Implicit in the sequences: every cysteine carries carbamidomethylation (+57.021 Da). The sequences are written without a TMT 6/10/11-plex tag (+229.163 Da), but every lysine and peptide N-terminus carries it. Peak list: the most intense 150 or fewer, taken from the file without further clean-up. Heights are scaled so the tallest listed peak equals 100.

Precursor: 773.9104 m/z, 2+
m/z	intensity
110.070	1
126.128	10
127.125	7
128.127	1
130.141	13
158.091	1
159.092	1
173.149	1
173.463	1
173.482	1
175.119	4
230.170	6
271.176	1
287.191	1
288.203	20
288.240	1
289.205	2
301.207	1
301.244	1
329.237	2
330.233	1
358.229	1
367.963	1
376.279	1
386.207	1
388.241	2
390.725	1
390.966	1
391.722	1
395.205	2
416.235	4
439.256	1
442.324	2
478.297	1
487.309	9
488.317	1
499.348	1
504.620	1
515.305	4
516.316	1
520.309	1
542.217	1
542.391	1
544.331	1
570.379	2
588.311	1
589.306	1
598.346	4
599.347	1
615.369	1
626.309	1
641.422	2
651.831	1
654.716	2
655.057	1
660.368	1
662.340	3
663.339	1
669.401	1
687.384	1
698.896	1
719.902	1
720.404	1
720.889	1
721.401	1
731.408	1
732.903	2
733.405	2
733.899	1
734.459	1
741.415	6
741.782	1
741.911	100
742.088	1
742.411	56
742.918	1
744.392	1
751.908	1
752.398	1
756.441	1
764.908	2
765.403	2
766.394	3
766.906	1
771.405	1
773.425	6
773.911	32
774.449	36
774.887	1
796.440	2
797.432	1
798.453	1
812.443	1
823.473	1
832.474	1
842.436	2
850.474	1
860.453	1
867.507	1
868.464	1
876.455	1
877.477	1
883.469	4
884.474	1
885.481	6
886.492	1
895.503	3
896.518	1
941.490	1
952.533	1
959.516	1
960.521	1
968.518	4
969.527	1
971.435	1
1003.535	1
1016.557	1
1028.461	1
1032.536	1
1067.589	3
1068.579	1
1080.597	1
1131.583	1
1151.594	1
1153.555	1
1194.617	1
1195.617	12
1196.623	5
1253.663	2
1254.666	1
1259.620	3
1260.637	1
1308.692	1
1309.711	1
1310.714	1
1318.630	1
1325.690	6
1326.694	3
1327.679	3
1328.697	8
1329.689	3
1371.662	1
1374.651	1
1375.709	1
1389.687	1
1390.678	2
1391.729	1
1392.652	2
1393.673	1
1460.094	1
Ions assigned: [(175.119, "y1 +R"), (288.203, "y2 +L"), (588.311, "y5 +GQD"), (687.384, "y6 +V"), (885.481, "y8 +PT"), (1131.583, "y10 +VM(+15.99)"), (287.191, "b1 +G"), (416.235, "b2 +E"), (515.305, "b3 +V"), (662.340, "b4 +M(+15.99)"), (860.453, "b6 +PT"), (959.516, "b7 +V"), (1259.620, "b10 +GQD"), (158.091, "y1-NH3"), (271.176, "y2-NH3"), (386.207, "y3-NH3"), (771.405, "y7-NH3"), (868.464, "y8-NH3"), (968.518, "y9-CH4SO"), (1067.589, "y10-CH4SO"), (598.346, "b4-CH4SO"), (796.440, "b6-CH4SO"), (842.436, "b6-H2O"), (941.490, "b7-H2O"), (952.533, "b8-CH4SO"), (1080.597, "b9-CH4SO"), (1195.617, "b10-CH4SO"), (388.241, "a2"), (487.309, "a3"), (741.911, "p-CH4SO++"), (764.908, "p-H2O++"), (773.911, "p++"), (230.170, "intact tag"), (126.128, "reporter ion"), (127.125, "reporter ion"), (128.127, "reporter ion"), (130.141, "reporter ion"), (289.205, "y2 isotope"), (599.347, "b4-CH4SO isotope"), (663.339, "b4 isotope"), (742.411, "p-CH4SO++ isotope"), (742.918, "p-CH4SO++ 2nd isotope"), (765.403, "p-H2O++ isotope"), (886.492, "y8 isotope"), (960.521, "b7 isotope"), (969.527, "y9-CH4SO isotope"), (1196.623, "b10-CH4SO isotope")]
Best hit: GEVM(+15.99)PTVGQDLR
ID confidence: 0.99
Calculated monoisotopic mass: 1545.8024 Da | Cleavages seen: 8 of 11 | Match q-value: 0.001 | Source protein: aspartate--tRNA ligase (CHLRE_06g279150v5, A8J1X8) | Protein positions: 213-224 | Order not shown by the fragments: P5-T6, G8-D10

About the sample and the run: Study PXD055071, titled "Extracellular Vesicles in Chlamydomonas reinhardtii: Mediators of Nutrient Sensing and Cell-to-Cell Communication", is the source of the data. Derived from Chlamydomonas reinhardtii. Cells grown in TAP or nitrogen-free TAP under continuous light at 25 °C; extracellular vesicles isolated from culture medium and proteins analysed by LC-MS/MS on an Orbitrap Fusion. Experimental condition: material: extracellular vesicles from culture medium. The enzyme used for digestion was trypsin. Acquisition details: instrument Orbitrap Fusion, fragmentation HCD.